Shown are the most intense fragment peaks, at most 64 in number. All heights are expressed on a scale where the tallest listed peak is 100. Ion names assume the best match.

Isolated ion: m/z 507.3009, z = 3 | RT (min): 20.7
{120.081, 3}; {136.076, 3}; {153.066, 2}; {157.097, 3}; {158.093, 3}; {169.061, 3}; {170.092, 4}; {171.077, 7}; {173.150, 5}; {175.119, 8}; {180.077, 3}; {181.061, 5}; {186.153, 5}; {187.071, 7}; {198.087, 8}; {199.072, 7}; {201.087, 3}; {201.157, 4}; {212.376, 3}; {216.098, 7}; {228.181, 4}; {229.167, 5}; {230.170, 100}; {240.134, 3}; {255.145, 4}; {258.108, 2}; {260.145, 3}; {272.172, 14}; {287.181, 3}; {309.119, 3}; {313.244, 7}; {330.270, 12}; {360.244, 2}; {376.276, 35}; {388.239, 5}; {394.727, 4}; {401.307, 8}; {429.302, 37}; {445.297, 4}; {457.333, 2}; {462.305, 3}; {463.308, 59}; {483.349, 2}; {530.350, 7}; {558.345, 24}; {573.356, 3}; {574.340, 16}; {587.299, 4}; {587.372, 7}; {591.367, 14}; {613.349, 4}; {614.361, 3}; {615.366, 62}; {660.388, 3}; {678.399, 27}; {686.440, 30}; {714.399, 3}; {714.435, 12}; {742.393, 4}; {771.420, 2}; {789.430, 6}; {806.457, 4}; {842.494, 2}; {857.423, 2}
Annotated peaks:
int. GV: 157.10
int. EG-H2O: 169.06
int. EG: 187.07
int. QS-H2O: 198.09
int. AE: 201.09
int. QS: 216.10
tag ion: 230.17
int. AEG: 258.11
y3-H2O²⁺: 287.18
a1: 330.27
y1: 376.28
y5-H2O²⁺: 394.73
a2: 401.31
b2: 429.30
y2-H2O: 445.30
y2: 463.31
a3: 530.35
b3: 558.35
y3-H2O: 573.36
y3-NH3: 574.34
a4: 587.37
y3: 591.37
b4: 615.37
y4-H2O: 660.39
y4: 678.40
a5: 686.44
b5: 714.44
y5-NH3: 789.43
y5: 806.46
b6: 842.49
Suggested sequence: K[+229.1629]AEGVQSQSK[+229.1629] (0.99)
Formula: C59[13C]8H116N16[15N]2O21; Precursor mass error: +2.4 ppm; Protein match: Ribosome-binding protein 1 (Rrbp1, Q99PL5); Protein positions: 702-711; Protein's organism: Mus musculus; Residues whose order the peaks leave open: K1-A2

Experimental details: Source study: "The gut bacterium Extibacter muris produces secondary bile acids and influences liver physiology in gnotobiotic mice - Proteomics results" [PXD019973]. The sample comes from Mus musculus. Sample details: material: liver. Digestion of the proteins employed trypsin. The peptides were measured on Q Exactive HF.